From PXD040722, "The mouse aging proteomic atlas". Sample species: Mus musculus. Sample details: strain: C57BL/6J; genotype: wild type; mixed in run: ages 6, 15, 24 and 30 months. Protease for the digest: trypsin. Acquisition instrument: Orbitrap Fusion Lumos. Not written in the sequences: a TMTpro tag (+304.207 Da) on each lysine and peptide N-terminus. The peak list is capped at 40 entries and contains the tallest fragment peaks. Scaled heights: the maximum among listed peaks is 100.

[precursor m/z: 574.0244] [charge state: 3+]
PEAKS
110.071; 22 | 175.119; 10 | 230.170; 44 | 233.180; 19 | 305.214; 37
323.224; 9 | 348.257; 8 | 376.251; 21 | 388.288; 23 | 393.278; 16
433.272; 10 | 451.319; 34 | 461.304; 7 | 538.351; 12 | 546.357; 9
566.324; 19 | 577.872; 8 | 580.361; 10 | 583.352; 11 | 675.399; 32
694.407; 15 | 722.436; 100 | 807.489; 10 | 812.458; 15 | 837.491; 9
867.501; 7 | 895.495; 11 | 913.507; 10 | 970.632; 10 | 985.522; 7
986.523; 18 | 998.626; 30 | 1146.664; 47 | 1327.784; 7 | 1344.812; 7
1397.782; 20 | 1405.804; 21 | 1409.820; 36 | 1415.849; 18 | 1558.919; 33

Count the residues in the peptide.
Peptide length = 7 residues.

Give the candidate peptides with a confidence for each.
AW[+3.9949]KPSSK
P(correct): 90%

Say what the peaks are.
451.319: y(1)+ | 538.351: y(2)+ | 722.436: y(4)+ | 577.872: y(5)++ | 1344.812: y(6)+ | 376.251: b(1)+ | 566.324: b(2)+ | 998.626: b(3)+ | 1327.784: y(6)-NH3+ | 583.352: b(5)-NH3++ | 348.257: a(1)+ | 970.632: a(3)+ | 305.214: tag ion

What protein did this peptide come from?
Eukaryotic translation initiation factor 4 gamma 1 (Eif4g1, Q6NZJ6), residues 737 to 743.

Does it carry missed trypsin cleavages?
No site was missed.

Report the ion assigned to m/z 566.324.
m/z 566.324 represents b(2)+, namely the first 2 residues (AW), charge 1+.

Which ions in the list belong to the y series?
y1, y2, y4, y5 and y6.